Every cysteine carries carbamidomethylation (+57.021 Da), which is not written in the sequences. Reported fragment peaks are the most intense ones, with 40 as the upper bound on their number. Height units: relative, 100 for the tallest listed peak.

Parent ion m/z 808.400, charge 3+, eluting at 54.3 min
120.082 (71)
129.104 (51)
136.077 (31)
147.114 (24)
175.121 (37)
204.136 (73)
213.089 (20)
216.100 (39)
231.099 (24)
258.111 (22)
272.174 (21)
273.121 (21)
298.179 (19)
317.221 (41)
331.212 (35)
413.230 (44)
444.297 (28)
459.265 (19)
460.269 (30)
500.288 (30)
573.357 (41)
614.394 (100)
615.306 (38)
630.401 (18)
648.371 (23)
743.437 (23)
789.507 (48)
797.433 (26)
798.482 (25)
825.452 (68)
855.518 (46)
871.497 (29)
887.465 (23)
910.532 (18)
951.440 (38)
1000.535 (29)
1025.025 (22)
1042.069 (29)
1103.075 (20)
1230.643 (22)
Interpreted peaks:
120.08 imm. F
129.10 y1-H2O
147.11 y1
204.14 y2
298.18 internal PSI
317.22 y3
614.39 y6
743.44 y7
871.50 y8
951.44 b10
1000.54 y9
1230.64 y11
Peptide: TPFAATSSMGLETEEQEPSIIGK
Est. probability: 90%
Other contenders: none
Elemental formula: C104H167N25O39S
Calculated monoisotopic mass: 2422.1574 Da
From protein: Protein-glutamine gamma-glutamyltransferase E (TGM3, Q08188)
Position in protein: 464-486
Taxon: Homo sapiens
Neutral mass: 2422.178 Da

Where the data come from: Sample species: Homo sapiens. Precursors were fragmented using HCD.